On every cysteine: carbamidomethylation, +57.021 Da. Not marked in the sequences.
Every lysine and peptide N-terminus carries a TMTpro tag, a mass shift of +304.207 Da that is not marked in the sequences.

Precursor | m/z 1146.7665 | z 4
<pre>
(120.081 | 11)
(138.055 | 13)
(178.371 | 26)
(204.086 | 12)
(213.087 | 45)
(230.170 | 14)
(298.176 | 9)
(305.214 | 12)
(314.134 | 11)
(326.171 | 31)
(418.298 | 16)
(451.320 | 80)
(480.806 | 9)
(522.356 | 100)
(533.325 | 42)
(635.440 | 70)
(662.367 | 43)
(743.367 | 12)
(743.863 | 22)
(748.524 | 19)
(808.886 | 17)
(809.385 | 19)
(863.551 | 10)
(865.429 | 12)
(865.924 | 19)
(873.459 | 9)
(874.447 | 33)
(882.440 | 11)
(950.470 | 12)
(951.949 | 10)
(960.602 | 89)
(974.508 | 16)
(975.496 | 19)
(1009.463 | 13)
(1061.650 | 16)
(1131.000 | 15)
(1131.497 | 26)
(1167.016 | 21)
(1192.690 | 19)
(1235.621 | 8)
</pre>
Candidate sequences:
1. IDEPNTPYHNMIGDDEDAYS(+79.97)DSEGNEVMTPDILAK	0.40
2. IDEPNTPYHNMIGDDEDAYSDS(+79.97)EGNEVMTPDILAK	0.40
3. IDEPNTPYHNMIGDDEDAY(+79.97)SDSEGNEVMTPDILAK	0.15
Localization is not certain.
Precursor neutral mass: 4583.037 Da
Ions assigned, assuming the first: 522.36 [y2] | 960.60 [y6] | 451.32 [y1] | 635.44 [y3] | 213.09 [int(PD)] | 662.37 [b3] | 533.33 [b2] | 326.17 [int(PDI)] | 1131.50 [b17^2+ isotope] | 743.86 [b10^2+ isotope] | 809.39 [b11^2+ isotope] | 748.52 [y4] | 865.92 [b12^2+ isotope] | 1192.69 [y8] | 808.89 [b11^2+] | 1061.65 [y7] | 974.51 [b6] | 418.30 [b1] | 1131.00 [b17^2+] | 743.37 [b10^2+] | 865.43 [b12^2+] | 305.21 [whole tag] | 314.13 [int(TPD)] | 863.55 [y5] | 873.46 [b5] | 480.81 [y6^2+]

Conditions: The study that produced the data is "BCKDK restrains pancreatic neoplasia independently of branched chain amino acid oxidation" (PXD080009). The sample derives from Mus musculus. Sample details: material: pancreas tissue; extract: phosphopeptide enrichment (Fe-NTA). Proteolysis: trypsin. Data were collected with HCD fragmentation on Orbitrap Fusion Lumos.